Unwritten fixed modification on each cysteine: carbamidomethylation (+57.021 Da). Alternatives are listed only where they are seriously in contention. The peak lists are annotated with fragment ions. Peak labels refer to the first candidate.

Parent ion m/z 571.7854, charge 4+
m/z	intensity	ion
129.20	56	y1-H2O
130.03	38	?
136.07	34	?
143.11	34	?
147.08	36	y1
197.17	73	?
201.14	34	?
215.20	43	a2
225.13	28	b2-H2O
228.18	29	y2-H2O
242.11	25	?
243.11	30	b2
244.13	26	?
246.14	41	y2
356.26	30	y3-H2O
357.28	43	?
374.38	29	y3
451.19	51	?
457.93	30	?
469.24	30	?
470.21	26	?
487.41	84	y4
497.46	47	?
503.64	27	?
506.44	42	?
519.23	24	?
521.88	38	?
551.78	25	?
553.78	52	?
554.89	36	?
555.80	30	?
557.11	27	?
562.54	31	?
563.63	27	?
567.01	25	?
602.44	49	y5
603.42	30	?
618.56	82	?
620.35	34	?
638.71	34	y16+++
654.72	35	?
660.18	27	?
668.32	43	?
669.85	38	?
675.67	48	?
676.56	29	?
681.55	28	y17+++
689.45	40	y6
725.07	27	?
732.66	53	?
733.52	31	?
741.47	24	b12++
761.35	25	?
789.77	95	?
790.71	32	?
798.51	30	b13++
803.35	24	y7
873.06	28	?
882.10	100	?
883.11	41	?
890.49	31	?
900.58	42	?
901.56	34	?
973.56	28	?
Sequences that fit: {"ELEDLLHHHEVENSDLQVK": 0.99}
Mods: none
Elemental formula: C98H154N28O35
Monoisotopic mass: 2283.1131 Da
Bonds covered: 9 of 18
Source protein: Uncharacterized protein (A0A913XQA7)
Species: Exaiptasia diaphana
Neutral mass: 2283.112 Da

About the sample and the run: Taxonomy: Exaiptasia diaphana. The study asks how the identity of the dinoflagellate symbiont (native Breviolum minutum versus non-native Symbiodinium microadriaticum or Durusdinium trenchii) shapes the host proteome and metabolome response of the anemone Aiptasia to heat stress. Inoculated anemones were kept at control temperature or ramped to 32 °C, with 5 replicate jars per symbiont and temperature, and the host fraction was analysed. Conditions of this sample: material: host tissue fraction (symbionts removed). Cleavage enzyme: trypsin. Fragmentation by HCD; spectra measured on Orbitrap Fusion Lumos. Low-resolution MS/MS; allow 0.5 m/z on fragment masses.